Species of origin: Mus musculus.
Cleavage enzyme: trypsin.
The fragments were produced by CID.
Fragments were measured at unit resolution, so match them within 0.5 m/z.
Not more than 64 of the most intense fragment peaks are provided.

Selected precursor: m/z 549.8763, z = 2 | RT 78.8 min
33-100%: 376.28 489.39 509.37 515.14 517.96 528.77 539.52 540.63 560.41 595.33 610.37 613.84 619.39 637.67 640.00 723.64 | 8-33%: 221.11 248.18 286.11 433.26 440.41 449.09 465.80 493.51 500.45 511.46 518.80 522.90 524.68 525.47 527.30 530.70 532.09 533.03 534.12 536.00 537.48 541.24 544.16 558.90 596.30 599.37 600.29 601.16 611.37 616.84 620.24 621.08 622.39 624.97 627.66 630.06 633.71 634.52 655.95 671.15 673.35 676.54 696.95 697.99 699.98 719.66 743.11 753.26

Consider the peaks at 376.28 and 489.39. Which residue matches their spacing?
Peak-to-peak difference 113.11; matches leucine or isoleucine (L/I), residue mass 113.08.

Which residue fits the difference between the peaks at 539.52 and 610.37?
The observed gap, 70.85, agrees with the residue mass of alanine (A), 71.04.

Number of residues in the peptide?
A total of 8 residues.

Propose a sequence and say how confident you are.
1) LIQALALK(tmt): 0.95

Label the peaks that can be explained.
376.28,y1
489.39,y2
560.41,y3
493.51,y7^2
539.52,b5
610.37,b6
723.64,b7
540.63,b5+i
611.37,b6+i

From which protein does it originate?
Leucine-rich PPR motif-containing protein, mitochondrial (Lrpprc, Q6PB66), residues 1144 to 1151.

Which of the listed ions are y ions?
y1, y2, y3 and y7.

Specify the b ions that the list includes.
b5, b6 and b7.